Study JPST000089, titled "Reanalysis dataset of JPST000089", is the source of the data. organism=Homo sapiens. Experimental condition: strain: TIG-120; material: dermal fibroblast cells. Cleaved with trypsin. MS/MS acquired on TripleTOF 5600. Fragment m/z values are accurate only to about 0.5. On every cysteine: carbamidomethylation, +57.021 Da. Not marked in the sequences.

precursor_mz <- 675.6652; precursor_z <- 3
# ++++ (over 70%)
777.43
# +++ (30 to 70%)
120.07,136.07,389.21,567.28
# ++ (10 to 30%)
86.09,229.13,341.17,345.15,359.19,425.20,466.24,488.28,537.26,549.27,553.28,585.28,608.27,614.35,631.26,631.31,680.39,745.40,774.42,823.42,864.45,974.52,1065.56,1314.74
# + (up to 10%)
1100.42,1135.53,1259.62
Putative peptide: DGYIMMFNYLPITFGDK (fairly high, 90%)
Chemical formula: C95H137N19O26S2; Precursor error: +15.5 ppm; Intensity explained: 53%; Bond coverage: 6 of 16; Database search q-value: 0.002; From protein: Stalled ribosome sensor GCN1 (GCN1, Q92616); Observed mass: 2023.974 Da
Annotated peaks:
  466.24 y4
  567.28 y5
  680.39 y6
  341.17 y6^2
  777.43 y7
  389.21 y7^2
  1314.74 y11
  1135.53 b9
  549.27 y5-18
  86.09 imm L/I
  120.07 imm F
  136.07 imm Y